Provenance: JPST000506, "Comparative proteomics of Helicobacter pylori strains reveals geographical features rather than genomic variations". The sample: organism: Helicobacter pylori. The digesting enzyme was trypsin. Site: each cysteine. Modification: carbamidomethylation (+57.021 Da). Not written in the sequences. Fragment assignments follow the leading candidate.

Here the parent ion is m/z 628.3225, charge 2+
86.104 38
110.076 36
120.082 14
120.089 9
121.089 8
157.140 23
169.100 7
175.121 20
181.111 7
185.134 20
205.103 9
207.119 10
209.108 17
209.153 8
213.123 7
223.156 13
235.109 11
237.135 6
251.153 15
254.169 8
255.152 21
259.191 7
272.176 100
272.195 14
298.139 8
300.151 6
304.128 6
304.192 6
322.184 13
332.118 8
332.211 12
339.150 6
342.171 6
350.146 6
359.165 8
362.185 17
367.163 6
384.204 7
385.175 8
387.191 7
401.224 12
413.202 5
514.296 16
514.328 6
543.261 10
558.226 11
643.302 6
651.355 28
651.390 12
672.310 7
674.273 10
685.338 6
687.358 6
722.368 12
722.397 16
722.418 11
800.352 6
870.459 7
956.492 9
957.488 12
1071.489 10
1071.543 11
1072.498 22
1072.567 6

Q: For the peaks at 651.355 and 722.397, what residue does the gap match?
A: The gap amounts to 71.042; the matching residue is alanine (A) at residue mass 71.037.

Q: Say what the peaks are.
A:
175.12  y1
272.18  y2
401.22  y3
514.30  y4
651.36  y5
722.40  y6
956.49  y8
1071.54  y9
185.13  b2
300.15  b3
387.19  b4
255.15  y2-NH3
384.20  y3-NH3
157.14  a2
120.08  Imm-F

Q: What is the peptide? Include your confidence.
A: ALDSFAHLEPR
Estimated probability: 99%